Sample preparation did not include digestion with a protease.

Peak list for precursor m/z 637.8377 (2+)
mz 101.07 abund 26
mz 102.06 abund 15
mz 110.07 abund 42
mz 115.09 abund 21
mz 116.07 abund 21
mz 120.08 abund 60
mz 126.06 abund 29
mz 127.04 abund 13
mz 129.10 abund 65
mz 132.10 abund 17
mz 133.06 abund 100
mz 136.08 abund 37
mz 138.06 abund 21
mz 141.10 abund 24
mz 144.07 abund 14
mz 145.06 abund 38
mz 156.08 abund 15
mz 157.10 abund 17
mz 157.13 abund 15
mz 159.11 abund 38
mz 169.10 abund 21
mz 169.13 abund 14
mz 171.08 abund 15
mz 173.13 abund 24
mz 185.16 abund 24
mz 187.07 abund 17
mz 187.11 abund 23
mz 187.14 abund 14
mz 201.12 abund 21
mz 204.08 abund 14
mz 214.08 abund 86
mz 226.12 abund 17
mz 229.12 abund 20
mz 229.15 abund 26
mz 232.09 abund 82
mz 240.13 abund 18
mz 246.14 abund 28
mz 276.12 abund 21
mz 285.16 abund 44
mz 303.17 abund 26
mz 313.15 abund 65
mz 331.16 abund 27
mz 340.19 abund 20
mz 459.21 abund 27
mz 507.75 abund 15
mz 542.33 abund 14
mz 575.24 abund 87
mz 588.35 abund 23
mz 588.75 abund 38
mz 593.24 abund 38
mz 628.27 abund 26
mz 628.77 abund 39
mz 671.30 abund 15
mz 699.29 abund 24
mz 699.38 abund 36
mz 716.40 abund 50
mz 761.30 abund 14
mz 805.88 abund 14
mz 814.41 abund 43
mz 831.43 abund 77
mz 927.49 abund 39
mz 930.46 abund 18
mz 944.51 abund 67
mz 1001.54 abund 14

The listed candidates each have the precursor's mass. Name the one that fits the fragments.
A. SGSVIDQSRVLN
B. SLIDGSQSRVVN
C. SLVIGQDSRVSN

SGSVIDQSRVLN, labeled A.

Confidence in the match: 99%
Interpreted peaks: imm Q = 101.07; y1 = 133.06; b2 = 145.06; b3-H2O = 214.08; y2-NH3 = 229.12; b3 = 232.09; y2 = 246.14; a4 = 303.17; b4-H2O = 313.15; b4 = 331.16; y5 = 588.35; y6-NH3 = 699.38; y6 = 716.40; y7-NH3 = 814.41; y7 = 831.43; y8-NH3 = 927.49; b9 = 930.46; y8 = 944.51